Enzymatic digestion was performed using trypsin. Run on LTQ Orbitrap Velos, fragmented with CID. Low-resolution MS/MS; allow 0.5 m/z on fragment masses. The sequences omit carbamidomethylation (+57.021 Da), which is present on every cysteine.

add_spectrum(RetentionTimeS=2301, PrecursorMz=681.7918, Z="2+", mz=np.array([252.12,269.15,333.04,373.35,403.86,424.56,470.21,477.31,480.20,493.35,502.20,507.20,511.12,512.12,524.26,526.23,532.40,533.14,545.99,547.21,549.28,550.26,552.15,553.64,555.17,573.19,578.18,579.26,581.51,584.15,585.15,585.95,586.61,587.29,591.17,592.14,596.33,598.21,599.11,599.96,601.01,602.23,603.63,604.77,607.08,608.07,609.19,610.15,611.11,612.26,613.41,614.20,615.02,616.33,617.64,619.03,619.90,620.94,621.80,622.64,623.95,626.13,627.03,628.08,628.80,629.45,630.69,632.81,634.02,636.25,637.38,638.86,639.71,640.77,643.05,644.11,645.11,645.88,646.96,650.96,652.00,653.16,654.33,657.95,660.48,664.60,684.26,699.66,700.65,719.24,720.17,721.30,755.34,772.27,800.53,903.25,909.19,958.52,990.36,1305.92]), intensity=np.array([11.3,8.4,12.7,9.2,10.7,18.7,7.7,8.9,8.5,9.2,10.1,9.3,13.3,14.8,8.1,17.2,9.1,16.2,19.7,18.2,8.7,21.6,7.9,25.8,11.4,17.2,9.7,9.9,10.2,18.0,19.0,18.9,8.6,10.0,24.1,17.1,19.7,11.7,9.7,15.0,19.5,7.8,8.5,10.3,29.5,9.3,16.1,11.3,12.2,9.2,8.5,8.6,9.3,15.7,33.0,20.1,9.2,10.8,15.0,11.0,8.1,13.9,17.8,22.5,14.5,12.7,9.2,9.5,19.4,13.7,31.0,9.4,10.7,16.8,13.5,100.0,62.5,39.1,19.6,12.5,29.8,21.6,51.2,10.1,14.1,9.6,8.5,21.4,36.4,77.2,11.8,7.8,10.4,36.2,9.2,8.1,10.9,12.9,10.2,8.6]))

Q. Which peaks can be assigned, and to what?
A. 644.11 is y7; 772.27 is y8; 903.25 is y9; 990.36 is y10; 591.17 is b6; 719.24 is b7; 573.19 is b6-H2O; 720.17 is b7 isotope

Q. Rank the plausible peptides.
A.
#1 GVESSMQPAAGAEE | secure

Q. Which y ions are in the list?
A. y7, y8, y9 and y10.

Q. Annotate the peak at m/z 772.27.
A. What appears at m/z 772.27 is y8, namely the last 8 residues (QPAAGAEE), charge 1+.